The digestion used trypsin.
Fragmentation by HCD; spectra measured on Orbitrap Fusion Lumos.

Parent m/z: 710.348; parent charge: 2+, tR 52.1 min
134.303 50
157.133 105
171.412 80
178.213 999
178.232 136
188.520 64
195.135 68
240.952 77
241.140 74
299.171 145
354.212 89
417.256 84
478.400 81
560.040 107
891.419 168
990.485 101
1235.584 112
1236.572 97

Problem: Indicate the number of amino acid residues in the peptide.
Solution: Peptide length = 11 residues.

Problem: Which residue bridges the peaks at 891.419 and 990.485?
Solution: The gap is 99.066, which matches valine (V), residue mass 99.068.

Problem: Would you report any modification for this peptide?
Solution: Reportable modification: yes; a diglycine remnant of ubiquitin on K10.

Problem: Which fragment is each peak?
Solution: [(157.133, "a(2)"), (299.171, "b(3)"), (417.256, "y(2)"), (891.419, "y(6)"), (990.485, "y(7)"), (1235.584, "y(9)")]

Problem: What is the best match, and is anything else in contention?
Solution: AINMVTEEDK[GG]R
ID confidence: very high, 99%

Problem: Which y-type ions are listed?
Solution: y2, y6, y7 and y9.

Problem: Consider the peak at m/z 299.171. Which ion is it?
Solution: At m/z 299.171: b(3), corresponding to the first 3 residues (AIN), charge 1+.